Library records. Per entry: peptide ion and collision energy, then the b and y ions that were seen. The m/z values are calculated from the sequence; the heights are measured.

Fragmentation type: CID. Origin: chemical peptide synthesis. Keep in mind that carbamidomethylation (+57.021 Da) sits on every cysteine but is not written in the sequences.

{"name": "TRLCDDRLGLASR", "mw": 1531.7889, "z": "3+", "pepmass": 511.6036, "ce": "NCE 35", "mzs": [444.257, 646.298, 386.743, 638.327, 503.294, 761.325, 459.217, 616.378, 679.846, 636.330, 501.770, 333.188, 581.785, 175.119, 446.272, 258.156, 600.811, 531.271, 716.378, 371.240, 262.151, 544.269, 223.640, 323.652, 381.166, 917.426, 772.479], "intensities": [1000, 651, 282, 65, 64, 60, 47, 46, 33, 24, 17, 13, 12, 10, 10, 8, 8, 5, 4, 4, 4, 2, 2, 1, 1, 1, 1], "ion": ["y8(2+)", "b5", "y7(2+)", "y11(2+)", "y5", "b6", "b7(2+)", "y6", "b12(2+)", "b11(2+)", "y9(2+)", "y3", "y10(2+)", "y1", "y4", "b2", "b10(2+)", "b4", "y12(2+)", "b3", "y2", "b9(2+)", "y4(2+)", "b5(2+)", "b6(2+)", "b7", "y7"]}

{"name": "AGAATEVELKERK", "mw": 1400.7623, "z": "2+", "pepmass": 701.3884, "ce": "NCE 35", "mzs": [637.359, 628.336, 901.547, 673.436, 802.478, 601.841, 1030.589, 566.322, 560.352, 1131.637, 432.257, 1099.563, 303.214, 665.870, 842.425, 729.341, 501.230, 600.299, 1273.711, 1202.674, 970.520, 372.188, 271.140, 1255.664, 451.277, 515.798, 200.103, 550.285], "intensities": [1000, 486, 274, 238, 237, 174, 158, 155, 147, 136, 111, 103, 70, 67, 57, 47, 36, 33, 27, 23, 21, 19, 17, 15, 11, 10, 6, 1], "ion": ["y11(2+)", "b12(2+)", "y7", "y5", "y6", "y10(2+)", "y8", "y9(2+)", "y4", "y9", "y3", "b11", "y2", "y12(2+)", "b9", "b8", "b6", "b7", "y11", "y10", "b10", "b5", "b4", "b12", "y7(2+)", "y8(2+)", "b3", "b11(2+)"]}

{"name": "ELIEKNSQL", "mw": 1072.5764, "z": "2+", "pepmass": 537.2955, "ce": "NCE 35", "mzs": [718.373, 471.748, 831.457, 416.232, 589.330, 243.134, 407.719, 356.218, 814.430, 461.235, 485.261, 260.160, 942.489, 347.193, 613.356, 359.690, 295.169, 727.398, 944.541, 307.181, 364.203], "intensities": [1000, 807, 645, 630, 630, 620, 292, 235, 178, 167, 125, 106, 93, 65, 36, 35, 34, 33, 25, 18, 1], "ion": ["y6", "b8(2+)", "y7", "y7(2+)", "y5", "b2", "b7(2+)", "b3", "b7", "y4", "b4", "y2", "b8", "y3", "b5", "y6(2+)", "y5(2+)", "b6", "y8", "b5(2+)", "b6(2+)"]}

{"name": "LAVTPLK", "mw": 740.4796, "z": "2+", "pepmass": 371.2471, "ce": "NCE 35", "mzs": [557.366, 185.128, 458.297, 628.403, 284.197, 357.250, 279.186, 595.381, 385.245, 147.113, 314.705, 260.197, 482.297], "intensities": [1000, 345, 134, 133, 48, 29, 14, 13, 11, 7, 3, 2, 2], "ion": ["y5", "b2", "y4", "y6", "b3", "y3", "y5(2+)", "b6", "b4", "y1", "y6(2+)", "y2", "b5"]}

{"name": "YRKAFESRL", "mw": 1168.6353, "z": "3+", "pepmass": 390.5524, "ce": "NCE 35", "mzs": [320.172, 375.235, 504.278, 260.156, 448.267, 651.346, 519.304, 326.177, 333.690, 722.383, 361.695, 224.637, 398.211, 425.743, 666.372, 288.203, 252.642, 132.102, 795.415, 850.478, 188.121, 160.589, 882.447], "intensities": [1000, 825, 782, 265, 264, 209, 203, 157, 151, 61, 53, 41, 39, 38, 24, 23, 21, 15, 11, 2, 2, 1, 1], "ion": ["b2", "y3", "y4", "b4(2+)", "b3", "y5", "b4", "y5(2+)", "b5(2+)", "y6", "y6(2+)", "b3(2+)", "b6(2+)", "y7(2+)", "b5", "y2", "y4(2+)", "y1", "b6", "y7", "y3(2+)", "b2(2+)", "b7"]}

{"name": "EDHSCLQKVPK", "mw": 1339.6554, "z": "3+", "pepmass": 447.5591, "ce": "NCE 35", "mzs": [435.674, 606.314, 436.755, 548.800, 549.256, 480.271, 597.782, 244.166, 471.329, 599.388, 147.113, 371.645, 343.234, 245.077, 499.722, 356.739, 382.136, 469.168, 300.197, 629.198, 870.341, 235.088, 315.103, 236.168, 712.472, 742.282, 998.436, 872.502, 191.572, 1096.593, 1097.504, 172.121, 959.534], "intensities": [1000, 435, 423, 233, 233, 178, 130, 93, 68, 65, 51, 38, 37, 37, 35, 27, 25, 20, 19, 19, 11, 10, 9, 6, 6, 6, 3, 3, 3, 2, 2, 2, 1], "ion": ["b7(2+)", "y10(2+)", "y7(2+)", "y9(2+)", "b9(2+)", "y8(2+)", "b10(2+)", "y2", "y4", "y5", "y1", "b6(2+)", "y3", "b2", "b8(2+)", "y6(2+)", "b3", "b4", "y5(2+)", "b5", "b7", "b4(2+)", "b5(2+)", "y4(2+)", "y6", "b6", "b8", "y7", "b3(2+)", "y9", "b9", "y3(2+)", "y8"]}

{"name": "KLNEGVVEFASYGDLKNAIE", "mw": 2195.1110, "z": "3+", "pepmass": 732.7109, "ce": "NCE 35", "mzs": [968.494, 1025.036, 875.954, 932.976, 811.907, 859.452, 574.320, 1016.541, 669.340, 261.145, 802.430, 687.404, 544.293, 446.225, 641.362, 755.365, 1034.515, 587.809, 664.330, 1109.547, 1022.515, 869.473, 508.774, 1087.578, 555.277, 740.430, 977.973, 778.386, 1174.610, 485.272, 920.952, 856.430, 243.140, 542.293, 356.229, 332.182, 1337.674, 430.230, 1509.722, 344.205, 435.240, 1622.806, 242.186, 1180.584, 1327.653, 1394.695, 321.184, 1555.764], "intensities": [1000, 909, 95, 85, 50, 49, 30, 30, 23, 23, 19, 18, 16, 13, 12, 12, 11, 11, 11, 10, 10, 9, 8, 7, 7, 6, 6, 6, 6, 5, 4, 4, 4, 4, 4, 3, 3, 2, 2, 2, 2, 2, 2, 1, 1, 1, 1, 1], "ion": ["b18(2+)", "b19(2+)", "b16(2+)", "b17(2+)", "b15(2+)", "y8", "y5", "b9", "b12(2+)", "y2", "y7", "y6", "b10(2+)", "y4", "b6", "b14(2+)", "y19(2+)", "b11(2+)", "y12(2+)", "y10", "y9", "b8", "b9(2+)", "b10", "y10(2+)", "b7", "y18(2+)", "y14(2+)", "b11", "b4", "y17(2+)", "y16(2+)", "b4(2+)", "b5", "b3", "y3", "b12", "y8(2+)", "b14", "y6(2+)", "b8(2+)", "b15", "b2", "y11", "y12", "b13", "b6(2+)", "y14"]}

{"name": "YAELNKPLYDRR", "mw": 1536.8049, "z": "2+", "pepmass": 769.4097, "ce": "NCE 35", "mzs": [1207.599, 331.220, 587.838, 1363.700, 819.447, 364.150, 719.372, 591.277, 652.359, 474.275, 687.878, 722.394, 235.108, 929.509, 477.234, 1092.572, 947.542, 531.296, 410.227, 604.303, 816.425, 609.310, 446.247, 1061.585, 465.258, 1303.712, 1374.749, 1174.669, 360.190], "intensities": [1000, 679, 545, 268, 193, 178, 166, 141, 131, 102, 95, 74, 65, 63, 61, 59, 58, 51, 39, 31, 28, 27, 26, 25, 19, 12, 8, 7, 6], "ion": ["b10", "y2", "y9(2+)", "b11", "y6", "b3", "b6", "b5", "y10(2+)", "y7(2+)", "y11(2+)", "y5", "b2", "b8", "b4", "b9", "y7", "y8(2+)", "y6(2+)", "b10(2+)", "b7", "y4", "y3", "y8", "b8(2+)", "y10", "y11", "y9", "b6(2+)"]}

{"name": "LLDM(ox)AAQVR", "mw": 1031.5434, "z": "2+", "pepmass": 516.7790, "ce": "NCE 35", "mzs": [806.383, 489.238, 403.695, 473.283, 402.246, 544.320, 227.175, 460.237, 274.187, 691.356, 858.439, 759.371, 560.275, 342.202, 631.312, 175.119, 346.181, 919.467, 237.145], "intensities": [1000, 590, 472, 354, 255, 243, 203, 187, 187, 168, 126, 120, 119, 106, 106, 104, 49, 41, 5], "ion": ["y7", "b4", "y7(2+)", "y4", "y3", "y5", "b2", "y8(2+)", "y2", "y6", "b8", "b7", "b5", "b3", "b6", "y1", "y6(2+)", "y8", "y4(2+)"]}

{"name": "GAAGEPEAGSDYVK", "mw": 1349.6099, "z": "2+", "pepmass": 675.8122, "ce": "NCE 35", "mzs": [965.457, 386.167, 612.262, 611.783, 483.220, 483.232, 668.325, 739.362, 1204.512, 1151.521, 576.264, 647.302, 740.321, 1105.443, 409.245, 942.380, 1094.500, 547.754, 524.271, 868.405, 246.181, 257.124, 827.353, 683.299, 200.103, 1222.559, 434.706, 370.185], "intensities": [1000, 167, 129, 102, 88, 88, 67, 46, 41, 38, 36, 24, 23, 22, 22, 22, 20, 18, 17, 14, 14, 13, 12, 11, 8, 6, 4, 1], "ion": ["y9", "b5", "b7", "y12(2+)", "b6", "y9(2+)", "y6", "y7", "b13", "y11", "y11(2+)", "y13(2+)", "b9", "b12", "y3", "b11", "y10", "y10(2+)", "y4", "y8", "y2", "b4", "b10", "b8", "b3", "y12", "y8(2+)", "y7(2+)"]}

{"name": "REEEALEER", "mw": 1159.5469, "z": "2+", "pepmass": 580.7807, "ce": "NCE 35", "mzs": [857.400, 304.162, 986.443, 728.357, 617.325, 175.119, 544.236, 746.368, 1004.453, 415.194, 286.151, 875.411, 615.273, 546.288, 433.204, 272.622, 273.648, 309.166, 364.682], "intensities": [1000, 632, 534, 270, 234, 206, 204, 189, 156, 137, 118, 117, 80, 41, 25, 4, 3, 1, 1], "ion": ["b7", "y2", "b8", "b6", "y5", "y1", "b4", "y6", "y8", "b3", "b2", "y7", "b5", "y4", "y3", "b4(2+)", "y4(2+)", "y5(2+)", "b6(2+)"]}